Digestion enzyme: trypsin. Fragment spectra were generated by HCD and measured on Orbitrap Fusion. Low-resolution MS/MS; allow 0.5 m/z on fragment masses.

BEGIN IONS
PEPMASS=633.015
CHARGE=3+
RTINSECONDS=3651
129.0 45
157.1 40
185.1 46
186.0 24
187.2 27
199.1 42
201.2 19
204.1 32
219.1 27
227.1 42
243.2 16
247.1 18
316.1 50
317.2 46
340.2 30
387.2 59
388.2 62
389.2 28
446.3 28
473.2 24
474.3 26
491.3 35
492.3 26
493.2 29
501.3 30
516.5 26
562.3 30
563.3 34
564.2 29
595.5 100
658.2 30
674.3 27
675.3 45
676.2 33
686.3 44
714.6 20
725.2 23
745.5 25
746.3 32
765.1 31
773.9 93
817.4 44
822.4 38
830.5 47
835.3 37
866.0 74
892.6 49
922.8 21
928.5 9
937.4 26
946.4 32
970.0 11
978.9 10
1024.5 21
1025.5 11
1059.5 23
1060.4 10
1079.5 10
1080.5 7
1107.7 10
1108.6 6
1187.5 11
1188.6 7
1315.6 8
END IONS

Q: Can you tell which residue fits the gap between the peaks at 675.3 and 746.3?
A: Delta = 71.0; match: alanine (A) (residue mass 71.0).

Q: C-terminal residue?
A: K = lysine.

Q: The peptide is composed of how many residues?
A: A total of 17 residues.

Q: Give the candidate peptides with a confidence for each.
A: IPELEKQLEAATQLEGK - 99%

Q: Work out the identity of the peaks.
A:
129.0 → y1-18
187.2 → y2-17
204.1 → y2
316.1 → y3-17
340.2 → b3
446.3 → y4
563.3 → y15^3
595.5 → y16^3
675.3 → y6
746.3 → y7
773.9 → b14-18^2
817.4 → y8
892.6 → y16^2
928.5 → y9-18
946.4 → y9
1059.5 → y10
1060.4 → y10 M+1
1187.5 → y11
1188.6 → y11 M+1
1315.6 → y12